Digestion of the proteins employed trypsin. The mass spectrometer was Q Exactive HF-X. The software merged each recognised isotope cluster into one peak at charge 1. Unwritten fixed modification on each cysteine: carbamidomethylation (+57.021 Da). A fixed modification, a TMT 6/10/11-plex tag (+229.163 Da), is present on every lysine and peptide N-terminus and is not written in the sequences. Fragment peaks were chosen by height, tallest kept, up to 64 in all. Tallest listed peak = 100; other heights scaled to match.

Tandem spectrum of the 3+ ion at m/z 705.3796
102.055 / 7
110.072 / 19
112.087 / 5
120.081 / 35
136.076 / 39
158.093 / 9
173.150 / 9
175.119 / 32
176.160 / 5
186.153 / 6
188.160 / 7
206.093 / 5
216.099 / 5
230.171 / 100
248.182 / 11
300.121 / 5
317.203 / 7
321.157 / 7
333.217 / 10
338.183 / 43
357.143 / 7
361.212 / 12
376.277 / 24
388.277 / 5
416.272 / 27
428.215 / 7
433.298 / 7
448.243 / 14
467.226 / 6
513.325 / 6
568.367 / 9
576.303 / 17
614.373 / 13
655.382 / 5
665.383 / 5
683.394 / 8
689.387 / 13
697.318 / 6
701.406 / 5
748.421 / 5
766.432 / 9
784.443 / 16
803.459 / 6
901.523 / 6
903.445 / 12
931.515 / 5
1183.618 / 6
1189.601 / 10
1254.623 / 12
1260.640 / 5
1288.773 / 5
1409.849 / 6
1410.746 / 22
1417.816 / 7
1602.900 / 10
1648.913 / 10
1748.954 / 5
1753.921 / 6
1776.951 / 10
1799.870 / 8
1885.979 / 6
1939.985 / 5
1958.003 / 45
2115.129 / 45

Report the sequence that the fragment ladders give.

The 3+ precursor at m/z 705.3796 corresponds to a neutral mass of 2113.117 Da.

y ladder from the C-terminus, baseline water + proton = 19.018:
y1 175.119: +156.101 = R
y2 338.183: +163.064 = Y
y3 467.226: +129.043 = E
y5 697.318: +230.092 = maybe E + T, or M + V; order not shown
y7 1183.618: +486.300 = maybe E + K(+229.16); order not shown
y? 1753.921: +570.303 = an unassigned stretch
From the final y ion to the whole peptide (MH+): 360.20 = M with the terminal +229.16

Beginning at a proton (1.007), read the b ions from the N-terminus:
b1 361.212: +360.205 = M with the terminal +229.16
b2 448.243: +87.031 = S
b3 576.303: +128.060 = Q
b4 689.387: +113.084 = L/I
b6 931.515: +242.128 = maybe E + L/I; order not shown
b7 1288.773: +357.258 = K(+229.16)
b8 1417.816: +129.043 = E
b? 1776.951: +359.135 = an unassigned stretch
Delta mass, final b ion to full peptide (MH+ minus water): 319.16 = maybe R + Y; order not shown

That gives MSQL[242.128]KE[230.092]EYR; these steps do not settle the rest. I and L are not distinguished.

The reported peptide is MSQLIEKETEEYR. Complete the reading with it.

242.128 Da is IE, whose residues add up to 242.127.
230.092 Da is TE, whose residues add up to 230.090.
Calculated mass 2113.113 Da; observed 2113.117 Da.

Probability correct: 0.99
Explained peaks: 102.06 imm(E), 112.09 imm(R-NH3), 136.08 imm(Y), 158.09 y1-NH3, 175.12 y1, 230.17 whole tag, 321.16 y2-NH3, 333.22 a1, 338.18 y2, 361.21 b1, 448.24 b2, 467.23 y3, 576.30 b3, 689.39 b4, 697.32 y5, 931.52 b6, 1183.62 y7, 1288.77 b7, 1417.82 b8, 1748.95 a11, 1753.92 y12, 1776.95 b11